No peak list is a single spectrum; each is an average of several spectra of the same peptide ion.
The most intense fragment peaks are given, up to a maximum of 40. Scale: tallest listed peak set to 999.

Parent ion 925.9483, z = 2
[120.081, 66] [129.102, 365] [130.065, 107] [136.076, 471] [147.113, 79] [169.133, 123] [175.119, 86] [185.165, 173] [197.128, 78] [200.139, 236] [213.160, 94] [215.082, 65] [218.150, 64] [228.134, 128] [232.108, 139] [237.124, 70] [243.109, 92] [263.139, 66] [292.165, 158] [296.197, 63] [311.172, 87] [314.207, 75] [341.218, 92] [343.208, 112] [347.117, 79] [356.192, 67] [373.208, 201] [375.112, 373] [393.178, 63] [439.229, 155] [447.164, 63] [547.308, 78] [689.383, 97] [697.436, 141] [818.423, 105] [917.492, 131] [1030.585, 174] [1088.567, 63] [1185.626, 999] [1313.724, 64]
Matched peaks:
175.119  y1
343.208  y3
697.436  y6
1088.567  y9
1185.626  y10
1313.724  y11
215.082  b1
375.112  b2
347.117  a2
292.165  YK internal
120.081  imm(F)
136.076  imm(Y)
Top candidate: [+27.9949]-WC[+57.0215]YKPFEDLIQPAR
Est. probability: 99%
Modified residues: formylation on the N-terminus and carbamidomethylation on C2 | Calculated mass: 1849.8821 Da | Intensity explained: 45% | Backbone bonds with an ion: 8 of 13 | Protein match: Dipeptide-binding protein (dppA, P23847) | Residues the ladder does not order: F6-D8, L9-Q11, P12-A13

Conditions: Sample from Escherichia coli. Note that fragmentation was by HCD.